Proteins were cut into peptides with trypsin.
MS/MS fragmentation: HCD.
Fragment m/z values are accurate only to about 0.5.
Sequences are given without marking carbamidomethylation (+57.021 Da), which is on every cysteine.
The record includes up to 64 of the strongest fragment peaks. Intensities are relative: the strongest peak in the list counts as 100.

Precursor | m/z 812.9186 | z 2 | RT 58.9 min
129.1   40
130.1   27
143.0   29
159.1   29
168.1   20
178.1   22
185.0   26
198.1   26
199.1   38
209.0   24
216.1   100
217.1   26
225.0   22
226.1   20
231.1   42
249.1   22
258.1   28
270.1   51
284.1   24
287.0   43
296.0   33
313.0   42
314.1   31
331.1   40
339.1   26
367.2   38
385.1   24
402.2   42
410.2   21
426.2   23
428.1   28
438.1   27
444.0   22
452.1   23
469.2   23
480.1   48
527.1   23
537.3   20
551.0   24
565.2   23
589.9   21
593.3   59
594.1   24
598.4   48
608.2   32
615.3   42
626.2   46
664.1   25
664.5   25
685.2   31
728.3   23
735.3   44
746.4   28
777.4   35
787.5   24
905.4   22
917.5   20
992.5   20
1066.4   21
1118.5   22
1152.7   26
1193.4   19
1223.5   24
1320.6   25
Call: NTDAAAALLASHAIQGT
Conf.: very high, 99%
Other possibilities: -
PTMs: none
Chemical formula: C68H113N21O25
Calculated monoisotopic mass: 1623.8216 Da
Backbone bonds with an ion: 8 of 16
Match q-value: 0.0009
Order not shown by the fragments: N1-T2, L9-S11, H12-I14, Q15-T17
Peak labels: y2-H2O = 159.1; b2-H2O = 198.1; b2-NH3 = 199.1; b2 = 216.1; b3-H2O = 313.0; b3 = 331.1; b4-NH3 = 385.1; b4 = 402.2; b6-NH3 = 527.1; b7 = 615.3; y6 = 626.2; b8 = 728.3; y10-H2O = 992.5; b12-H2O = 1118.5; y12 = 1152.7; b14 = 1320.6